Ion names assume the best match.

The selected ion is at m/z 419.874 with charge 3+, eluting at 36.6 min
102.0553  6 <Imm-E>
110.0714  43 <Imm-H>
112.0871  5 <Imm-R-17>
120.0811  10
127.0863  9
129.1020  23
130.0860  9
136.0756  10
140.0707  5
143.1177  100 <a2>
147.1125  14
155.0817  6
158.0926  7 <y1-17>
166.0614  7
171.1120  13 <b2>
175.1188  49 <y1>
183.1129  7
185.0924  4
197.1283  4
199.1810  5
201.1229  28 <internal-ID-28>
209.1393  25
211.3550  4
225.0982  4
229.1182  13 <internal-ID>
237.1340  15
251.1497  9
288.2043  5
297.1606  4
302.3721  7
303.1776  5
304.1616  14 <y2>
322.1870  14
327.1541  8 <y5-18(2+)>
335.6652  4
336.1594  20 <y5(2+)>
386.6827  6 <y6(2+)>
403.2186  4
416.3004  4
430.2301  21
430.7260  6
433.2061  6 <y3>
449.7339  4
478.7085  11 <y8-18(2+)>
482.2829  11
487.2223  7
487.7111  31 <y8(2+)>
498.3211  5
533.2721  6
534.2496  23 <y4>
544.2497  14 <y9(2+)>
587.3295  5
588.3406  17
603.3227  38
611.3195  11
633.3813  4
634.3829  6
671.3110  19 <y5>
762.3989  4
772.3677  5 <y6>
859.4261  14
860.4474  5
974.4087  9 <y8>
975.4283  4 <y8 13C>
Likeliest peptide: GIIDSTHTEQ[Deamidated]R (0.98)
Chemical formula: C51H84N16O21; Theoretical neutral mass: 1256.5997 Da; Bonds covered: 8 of 10; Neutral mass: 1256.600 Da; Order taken from the database: G1-I2, D4-S5

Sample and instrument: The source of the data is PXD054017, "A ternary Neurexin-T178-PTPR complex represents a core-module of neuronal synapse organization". Species in the dataset: Mus musculus and Rattus norvegicus. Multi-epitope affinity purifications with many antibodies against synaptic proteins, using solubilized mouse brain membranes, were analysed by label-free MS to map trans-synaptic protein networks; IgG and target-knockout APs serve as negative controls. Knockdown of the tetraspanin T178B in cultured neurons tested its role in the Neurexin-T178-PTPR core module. The sample: material: brain membrane fraction; treatment: none (input membranes); method: Q Exactive HF-X, HCD top25. The sample was digested using trypsin. The method of fragmentation was HCD.